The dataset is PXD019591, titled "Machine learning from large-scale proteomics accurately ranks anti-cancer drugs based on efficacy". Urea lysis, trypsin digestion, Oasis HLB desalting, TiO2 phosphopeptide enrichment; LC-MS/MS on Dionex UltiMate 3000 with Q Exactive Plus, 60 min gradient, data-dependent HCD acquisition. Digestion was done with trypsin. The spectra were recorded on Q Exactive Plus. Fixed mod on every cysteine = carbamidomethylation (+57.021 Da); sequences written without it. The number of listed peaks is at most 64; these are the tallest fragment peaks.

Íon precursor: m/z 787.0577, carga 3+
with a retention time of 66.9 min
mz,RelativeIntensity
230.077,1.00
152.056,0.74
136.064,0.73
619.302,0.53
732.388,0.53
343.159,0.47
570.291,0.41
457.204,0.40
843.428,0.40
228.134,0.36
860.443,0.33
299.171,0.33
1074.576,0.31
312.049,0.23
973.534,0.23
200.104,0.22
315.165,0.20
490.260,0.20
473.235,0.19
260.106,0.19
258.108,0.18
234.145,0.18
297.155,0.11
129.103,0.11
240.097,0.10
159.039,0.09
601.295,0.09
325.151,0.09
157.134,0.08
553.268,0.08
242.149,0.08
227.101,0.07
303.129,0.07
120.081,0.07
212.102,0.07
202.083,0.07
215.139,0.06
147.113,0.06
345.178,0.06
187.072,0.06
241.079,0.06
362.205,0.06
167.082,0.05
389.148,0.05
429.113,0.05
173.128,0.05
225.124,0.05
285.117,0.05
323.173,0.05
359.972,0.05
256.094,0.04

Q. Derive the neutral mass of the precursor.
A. Using (m/z − 1.00728) × 3, the mass is 2358.151 Da.

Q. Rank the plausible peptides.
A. [+43.0058]-DALNLAQMQEQTLQLEQQSK
Chance of being right: 90%

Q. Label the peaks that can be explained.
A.
y1-H2O: 129.103
y1: 147.113
b1: 159.039
internal AQ: 200.104
a2: 202.083
internal TL: 215.139
internal LN: 228.134
b2: 230.077
y2: 234.145
internal QE-H2O: 240.097
internal LQ: 242.149
internal QE: 258.108
internal QM: 260.106
internal ALN: 299.171
a3: 315.165
b3-H2O: 325.151
b3: 343.159
y3-NH3: 345.178
y3: 362.205
internal MQE: 389.148
b4: 457.204
y4-NH3: 473.235
y4: 490.260
b5-NH3: 553.268
b5: 570.291
y5-H2O: 601.295
y5: 619.302
y6: 732.388
y7-NH3: 843.428
y7: 860.443
y8: 973.534
y9: 1074.576

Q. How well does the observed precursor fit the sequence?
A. From the calculated m/z, 787.0568, an error of +1.2 ppm follows.

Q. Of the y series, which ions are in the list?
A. y1, y2, y3, y4, y5, y6, y7, y8 and y9.

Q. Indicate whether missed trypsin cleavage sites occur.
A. Missed sites: 0.

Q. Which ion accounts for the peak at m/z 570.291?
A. m/z 570.291 = b5; the first 5 residues (DALNL), charge 1+.